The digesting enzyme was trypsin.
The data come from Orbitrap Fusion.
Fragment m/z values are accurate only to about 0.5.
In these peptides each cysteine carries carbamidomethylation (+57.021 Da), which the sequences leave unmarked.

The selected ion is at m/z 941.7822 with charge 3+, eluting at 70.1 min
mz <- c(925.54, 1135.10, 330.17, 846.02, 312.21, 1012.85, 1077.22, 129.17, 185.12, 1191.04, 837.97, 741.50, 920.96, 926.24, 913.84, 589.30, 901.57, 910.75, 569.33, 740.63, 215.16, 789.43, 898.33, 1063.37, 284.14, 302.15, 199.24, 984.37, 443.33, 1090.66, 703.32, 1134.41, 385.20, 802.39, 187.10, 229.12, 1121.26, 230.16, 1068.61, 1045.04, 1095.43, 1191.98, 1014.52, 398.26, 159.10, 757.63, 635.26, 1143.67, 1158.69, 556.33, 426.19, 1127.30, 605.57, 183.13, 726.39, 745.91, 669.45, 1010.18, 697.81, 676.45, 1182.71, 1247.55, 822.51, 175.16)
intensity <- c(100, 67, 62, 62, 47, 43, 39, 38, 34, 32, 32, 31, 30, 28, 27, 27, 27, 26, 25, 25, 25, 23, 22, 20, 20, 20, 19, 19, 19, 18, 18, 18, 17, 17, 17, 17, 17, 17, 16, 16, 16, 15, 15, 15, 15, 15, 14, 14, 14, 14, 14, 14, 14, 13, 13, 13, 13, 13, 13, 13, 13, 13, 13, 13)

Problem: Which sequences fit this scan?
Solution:
#1 IDTLLDEGFEPIPSDRPDEDSPTHK (near certain)

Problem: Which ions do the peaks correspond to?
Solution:
129.17	y1-H2O
229.12	b2
284.14	y2
302.15	a3
312.21	b3-H2O
330.17	b3
385.20	y3
443.33	b4
556.33	b5
569.33	y5
846.02	y15++
910.75	y16++
984.37	y17++
1012.85	y18++
1077.22	y19++
1134.41	y20++
1191.04	y21++
1247.55	y22++

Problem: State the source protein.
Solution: Uncharacterized protein (MSMEI_0359, I7F5F2), residues 115 to 139.

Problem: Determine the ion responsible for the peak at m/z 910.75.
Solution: mz=910.75; ion=y16++; description=the last 16 residues (EPIPSDRPDEDSPTHK), charge 2+

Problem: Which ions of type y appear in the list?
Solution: y2, y3, y5, y15, y16, y17, y18, y19, y20, y21 and y22.

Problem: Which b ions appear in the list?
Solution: b2, b3, b4 and b5.